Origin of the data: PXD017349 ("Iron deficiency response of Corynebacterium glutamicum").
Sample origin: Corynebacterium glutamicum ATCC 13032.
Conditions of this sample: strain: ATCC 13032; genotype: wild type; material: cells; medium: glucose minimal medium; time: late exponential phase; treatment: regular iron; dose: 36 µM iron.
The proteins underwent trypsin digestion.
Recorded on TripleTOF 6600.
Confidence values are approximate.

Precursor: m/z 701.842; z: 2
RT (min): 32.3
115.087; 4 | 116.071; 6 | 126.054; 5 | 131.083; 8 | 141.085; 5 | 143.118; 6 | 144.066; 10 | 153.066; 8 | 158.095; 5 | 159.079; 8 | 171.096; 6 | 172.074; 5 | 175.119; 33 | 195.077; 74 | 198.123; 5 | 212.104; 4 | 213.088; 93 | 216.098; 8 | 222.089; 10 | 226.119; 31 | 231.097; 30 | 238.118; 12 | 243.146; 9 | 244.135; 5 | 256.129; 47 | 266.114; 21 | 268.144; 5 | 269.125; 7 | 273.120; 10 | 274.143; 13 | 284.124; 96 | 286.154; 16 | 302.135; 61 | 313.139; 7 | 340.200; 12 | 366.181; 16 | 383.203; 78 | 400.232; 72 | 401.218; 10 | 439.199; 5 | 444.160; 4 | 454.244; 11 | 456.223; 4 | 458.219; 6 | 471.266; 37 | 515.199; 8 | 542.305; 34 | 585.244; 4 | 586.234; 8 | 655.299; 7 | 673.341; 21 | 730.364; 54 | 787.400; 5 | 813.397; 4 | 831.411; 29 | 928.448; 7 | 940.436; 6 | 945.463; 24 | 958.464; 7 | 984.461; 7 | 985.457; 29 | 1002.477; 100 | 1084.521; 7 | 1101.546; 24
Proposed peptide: (+42.01)-TSAVGNTGMAAPQR
Probability: 0.99
Also possible: none in contention
Mods: acetylation on the N-terminus
Calculated mass: 1401.6671 Da
Organism: Corynebacterium glutamicum
Peak labels: 175.119 = y1; 400.232 = y3; 471.266 = y4; 542.305 = y5; 673.341 = y6; 730.364 = y7; 831.411 = y8; 945.463 = y9; 1002.477 = y10; 1101.546 = y11; 144.066 = b1; 231.097 = b2; 302.135 = b3; 458.219 = b5; 158.095 = y1-NH3; 286.154 = y2-NH3; 383.203 = y3-NH3; 454.244 = y4-NH3; 813.397 = y8-H2O; 984.461 = y10-H2O; 1084.521 = y11-NH3; 213.088 = b2-H2O; 284.124 = b3-H2O; 655.299 = b7-H2O; 116.071 = a1; 274.143 = a3; 198.123 = PQ-CO internal; 216.098 = NT internal; 226.119 = PQ internal; 273.120 = GNT internal